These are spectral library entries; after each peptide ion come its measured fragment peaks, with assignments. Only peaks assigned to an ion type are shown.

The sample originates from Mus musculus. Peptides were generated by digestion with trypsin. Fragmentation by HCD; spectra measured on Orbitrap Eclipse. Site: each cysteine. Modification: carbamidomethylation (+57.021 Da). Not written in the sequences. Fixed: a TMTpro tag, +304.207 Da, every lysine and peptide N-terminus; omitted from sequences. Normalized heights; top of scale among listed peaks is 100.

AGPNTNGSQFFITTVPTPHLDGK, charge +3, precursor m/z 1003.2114
120.0810	44 (imm(F))
235.1191	51 (PH internal)
305.2149	25 (cleaved tag)
376.2520	59 (b1+)
433.2738	31 (b2+)
451.3205	42 (y1+)
485.7858	39 (y6++)
508.3416	59 (y2+)
623.3690	66 (y3+)
644.3688	24 (b4+)
736.4533	61 (y4+)
745.4189	22 (b5+)
859.4591	29 (b6+)
873.5113	23 (y5+)
970.5645	73 (y6+)
985.5047	16 (b8-H2O+)
1131.5734	31 (b9+)
1132.5740	42 (b9+ 13C)
1168.6643	81 (y8+)
1169.6680	100 (y8+ 13C)
1278.6410	28 (b10+)
1279.6410	31 (b10+ 13C)
1425.7098	18 (b11+)
1426.7183	20 (b11+ 13C)
Reliability: 0.99

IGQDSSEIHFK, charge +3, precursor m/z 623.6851
110.0713	55 (imm(H))
251.1499	7 (IH internal)
257.1396	10 (HF-CO internal)
285.1343	10 (HF internal)
305.2144	17 (cleaved tag)
368.2271	35 (y3++)
390.3035	8 (a1+)
418.2984	36 (b1+)
424.7682	5 (y4++)
451.3198	72 (y1+)
475.3203	10 (b2+)
598.3882	100 (y2+)
603.3785	14 (b3+)
618.0135	8 (p-NH3+++)
636.3302	4 (b9++)
718.4055	29 (b4+)
735.4471	44 (y3+)
787.4266	5 (b5-H2O+)
805.4380	13 (b5+)
848.5307	8 (y4+)
874.4606	11 (b6-H2O+)
892.4698	16 (b6+)
993.5159	13 (a7+)
1003.5033	10 (b7-H2O+)
1021.5117	75 (b7+)
1106.6018	7 (a8+)
1134.5968	31 (b8+)
Reliability: 0.99

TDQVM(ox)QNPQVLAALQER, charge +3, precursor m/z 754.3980
175.1192	9 (y1+)
226.1187	23 (PQ internal)
276.1011	7 (M(ox)Q internal)
305.2150	7 (cleaved tag)
325.1878	10 (PQV internal)
521.2890	30 (b2+)
545.3047	13 (y4+)
562.8257	8 (y10++)
616.3403	14 (y5+)
621.3521	8 (a3+)
649.3474	57 (b3+)
687.3799	26 (y6+)
720.4209	16 (a4+)
748.4155	55 (b4+)
800.4629	49 (y7+)
831.4529	10 (b5-CH4SO+)
895.4512	22 (b5+)
899.5309	48 (y8+)
1027.5889	10 (y9+)
1073.5538	7 (b7-CH4SO+)
1124.6422	100 (y10+)
1137.5527	16 (b7+)
1238.6914	13 (y11+)
1366.7552	10 (y12+)
Reliability: 0.90

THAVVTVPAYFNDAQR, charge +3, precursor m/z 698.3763
110.0714	6 (imm(H))
136.0759	3 (imm(Y))
141.1023	6 (PA-CO internal)
169.0972	10 (PA internal)
171.1130	2 (AV internal)
173.1285	2 (VT-CO internal)
175.1190	8 (y1+)
183.1128	2 (VT-H2O internal)
201.1233	2 (VT internal)
272.1642	70 (b2++)
282.1813	4 (VVT-H2O internal)
286.1516	2 (y2-NH3+)
300.1920	2 (VVT internal)
303.1776	2 (y2+)
307.6828	100 (b3++)
332.1606	5 (PAY internal)
357.2169	59 (b4++)
374.2146	20 (y3+)
377.1453	2 (FND internal)
406.2621	12 (b1+)
406.7511	11 (b5++)
448.2697	53 (b6-H2O++)
457.2749	4 (b6++)
489.2413	3 (y4+)
515.3259	3 (a2+)
525.3104	2 (b2-H2O+)
541.2572	2 (y9++)
543.3210	21 (b2+)
586.2585	2 (y5-NH3+)
586.3632	3 (a3+)
603.2845	7 (y5+)
614.3583	28 (b3+)
685.4315	3 (a4+)
708.2984	3 (PAYFND internal)
713.4265	14 (b4+)
750.3524	12 (y6+)
812.4949	6 (b5+)
895.5317	9 (b6-H2O+)
913.4156	15 (y7+)
913.5432	2 (b6+)
984.4527	14 (y8+)
994.5998	2 (b7-H2O+)
1064.4827	6 (y9-NH3+)
1081.5049	91 (y9+)
1180.5736	5 (y10+)
1181.5758	5 (y10+ 13C)
1281.6216	10 (y11+)
1282.6244	11 (y11+ 13C)
1380.6874	4 (y12+)
1381.6910	6 (y12+ 13C)
Reliability: 0.99

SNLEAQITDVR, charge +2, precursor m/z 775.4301
158.0926	2 (y1-NH3+)
175.1192	17 (y1+)
200.1030	2 (AQ internal)
257.1611	6 (y2-NH3+)
274.1878	100 (y2+)
305.2151	3 (cleaved tag)
364.2519	2 (a1+)
372.1881	2 (y3-NH3+)
389.2148	3 (y3+)
392.2470	5 (b1+)
473.2360	2 (y4-NH3+)
478.2950	2 (a2+)
490.2623	2 (y4+)
506.2899	8 (b2+)
591.3791	3 (a3+)
603.3466	2 (y5+)
619.3743	9 (b3+)
720.4221	2 (a4+)
731.4045	3 (y6+)
748.4171	19 (b4+)
766.4255	3 (p-H2O++)
766.9163	3 (p-NH3++)
802.4426	16 (y7+)
819.4540	11 (b5+)
919.5171	3 (a6+)
931.4855	5 (y8+)
947.5126	17 (b6+)
1044.5686	4 (y9+)
1060.5970	4 (b7+)
1141.5864	2 (y10-NH3+)
1158.6123	6 (y10+)
1258.6593	2 (b9-H2O+)
1259.6447	2 (b9-NH3+)
1276.6710	15 (b9+)
Reliability: 0.99